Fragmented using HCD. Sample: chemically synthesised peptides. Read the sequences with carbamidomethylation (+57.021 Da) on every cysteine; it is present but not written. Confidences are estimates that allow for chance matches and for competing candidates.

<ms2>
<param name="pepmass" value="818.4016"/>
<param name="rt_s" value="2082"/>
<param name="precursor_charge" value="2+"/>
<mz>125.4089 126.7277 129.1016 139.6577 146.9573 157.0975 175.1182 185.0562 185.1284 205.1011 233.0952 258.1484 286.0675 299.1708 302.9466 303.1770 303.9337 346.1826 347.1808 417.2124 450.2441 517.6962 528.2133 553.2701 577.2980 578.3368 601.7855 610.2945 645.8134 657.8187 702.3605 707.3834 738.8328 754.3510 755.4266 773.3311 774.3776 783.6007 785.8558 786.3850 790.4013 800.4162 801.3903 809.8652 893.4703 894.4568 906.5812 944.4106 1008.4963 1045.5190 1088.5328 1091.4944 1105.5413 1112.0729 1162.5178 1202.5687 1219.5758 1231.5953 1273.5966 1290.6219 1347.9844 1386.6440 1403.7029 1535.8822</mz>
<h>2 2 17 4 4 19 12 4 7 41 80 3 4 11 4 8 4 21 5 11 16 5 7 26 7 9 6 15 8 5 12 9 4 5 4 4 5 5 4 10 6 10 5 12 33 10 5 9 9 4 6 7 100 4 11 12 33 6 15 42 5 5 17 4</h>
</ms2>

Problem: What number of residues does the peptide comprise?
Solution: Peptide length = 13 residues.

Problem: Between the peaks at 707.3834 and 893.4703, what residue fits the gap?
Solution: The gap equals 186.0869 and corresponds to tryptophan (W), which has a residue mass of 186.0793.

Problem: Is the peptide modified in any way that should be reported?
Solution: Modifications to report: none.

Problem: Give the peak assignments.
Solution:
- y1, 175.1182
- y2, 303.1770
- y3, 450.2441
- y4, 578.3368
- y5, 707.3834
- y6, 893.4703
- y7, 1008.4963
- y8, 1105.5413
- y8++, 553.2701
- y9, 1219.5758
- y9++, 610.2945
- y10, 1290.6219
- y10++, 645.8134
- y11, 1403.7029
- y11++, 702.3605
- b2, 233.0952
- b3, 346.1826
- b4, 417.2124
- y9-NH3, 1202.5687
- y9-NH3++, 601.7855
- y10-NH3, 1273.5966
- a2, 205.1011
- internal IA, 185.1284
- internal IAN, 299.1708

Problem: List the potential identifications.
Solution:
* TMIANPDWEKFQR 0.99

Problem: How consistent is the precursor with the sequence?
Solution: Calculated m/z: 818.4010; error: +0.7 ppm.